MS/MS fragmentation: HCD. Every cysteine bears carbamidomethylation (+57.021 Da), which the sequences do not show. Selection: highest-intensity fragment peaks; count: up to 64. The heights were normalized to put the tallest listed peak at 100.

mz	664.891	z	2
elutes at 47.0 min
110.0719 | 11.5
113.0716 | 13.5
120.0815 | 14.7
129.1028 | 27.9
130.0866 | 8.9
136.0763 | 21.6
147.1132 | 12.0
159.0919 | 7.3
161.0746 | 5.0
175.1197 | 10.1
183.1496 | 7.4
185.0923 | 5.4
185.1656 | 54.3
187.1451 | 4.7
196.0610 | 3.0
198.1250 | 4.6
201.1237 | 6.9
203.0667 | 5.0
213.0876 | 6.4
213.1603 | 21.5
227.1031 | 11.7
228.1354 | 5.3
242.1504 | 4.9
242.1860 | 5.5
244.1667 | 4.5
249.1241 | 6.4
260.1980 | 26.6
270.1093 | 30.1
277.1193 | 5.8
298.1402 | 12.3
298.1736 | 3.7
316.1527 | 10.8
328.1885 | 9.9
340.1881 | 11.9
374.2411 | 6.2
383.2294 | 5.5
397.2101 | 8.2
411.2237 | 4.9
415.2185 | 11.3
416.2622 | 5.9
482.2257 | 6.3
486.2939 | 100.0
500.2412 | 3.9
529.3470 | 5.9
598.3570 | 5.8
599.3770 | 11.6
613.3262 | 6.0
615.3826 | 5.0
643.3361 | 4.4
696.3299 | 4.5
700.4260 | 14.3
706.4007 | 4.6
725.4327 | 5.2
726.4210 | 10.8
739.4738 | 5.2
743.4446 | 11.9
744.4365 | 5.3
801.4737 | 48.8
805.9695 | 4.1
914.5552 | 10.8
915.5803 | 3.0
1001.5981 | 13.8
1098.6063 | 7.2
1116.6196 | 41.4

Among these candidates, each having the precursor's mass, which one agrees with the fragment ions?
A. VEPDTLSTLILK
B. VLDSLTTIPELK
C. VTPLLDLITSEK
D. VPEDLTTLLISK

(B)
Ion types: b and y; matched: 2 for A, 12 for B, 3 for C and 1 for D.

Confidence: 99%
Annotated peaks: 129.1028: y1-H2O; 130.0866: y1-NH3; 147.1132: y1; 185.1656: a2; 201.1237: int SL; 203.0667: int DS; 213.1603: b2; 227.1031: int PE; 242.1860: y2-H2O; 260.1980: y2; 298.1402: int LDS-H2O; 316.1527: int LDS; 328.1885: b3; 340.1881: int IPE; 397.2101: b4-H2O; 415.2185: b4; 486.2939: y4; 599.3770: y5; 700.4260: y6; 801.4737: y7; 914.5552: y8; 1001.5981: y9; 1098.6063: y10-H2O; 1116.6196: y10